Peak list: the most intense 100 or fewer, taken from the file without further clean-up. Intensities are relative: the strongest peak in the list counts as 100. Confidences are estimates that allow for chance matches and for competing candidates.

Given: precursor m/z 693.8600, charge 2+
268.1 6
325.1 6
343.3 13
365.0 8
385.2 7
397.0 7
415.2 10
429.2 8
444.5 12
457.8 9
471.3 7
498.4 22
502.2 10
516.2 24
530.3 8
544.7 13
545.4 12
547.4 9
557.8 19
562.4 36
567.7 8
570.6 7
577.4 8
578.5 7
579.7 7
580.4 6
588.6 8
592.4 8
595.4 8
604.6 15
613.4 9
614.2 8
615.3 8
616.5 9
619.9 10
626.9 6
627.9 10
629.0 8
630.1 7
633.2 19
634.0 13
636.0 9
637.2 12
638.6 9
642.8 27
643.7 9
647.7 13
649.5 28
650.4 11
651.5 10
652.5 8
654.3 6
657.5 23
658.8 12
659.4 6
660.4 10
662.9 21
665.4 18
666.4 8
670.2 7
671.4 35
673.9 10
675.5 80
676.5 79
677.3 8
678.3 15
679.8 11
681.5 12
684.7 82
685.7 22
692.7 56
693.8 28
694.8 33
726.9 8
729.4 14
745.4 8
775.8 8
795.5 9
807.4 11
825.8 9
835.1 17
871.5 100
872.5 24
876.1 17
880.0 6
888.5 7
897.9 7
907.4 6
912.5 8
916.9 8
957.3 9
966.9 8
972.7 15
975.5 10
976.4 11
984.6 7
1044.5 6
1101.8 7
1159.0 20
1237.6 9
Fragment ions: 415.2 [b4], 498.4 [b5-H2O], 516.2 [b5], 545.4 [y5-NH3], 562.4 [y5], 595.4 [b6-H2O], 613.4 [b6], 657.5 [y6-H2O], 675.5 [y6], 684.7 [precursor-H2O²⁺], 871.5 [y8], 872.5 [y8 M+1], 912.5 [b9], 972.7 [y9]
ID: LDADTPVISVDNK [0.99]
PTMs: none
Elemental formula: C59H99N15O23
Calculated monoisotopic mass: 1385.7038 Da
Precursor error: +1.2 ppm
Explained intensity: 30%
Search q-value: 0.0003
Organism: Butyrivibrio fibrisolvens
Neutral mass: 1385.705 Da
Residues the ladder does not order: L1-D4, V10-K13

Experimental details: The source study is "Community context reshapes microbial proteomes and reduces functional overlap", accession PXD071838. Protein cleavage by trypsin. Tandem mass spectra were obtained by CID. Fragments were measured at unit resolution, so match them within 0.5 m/z.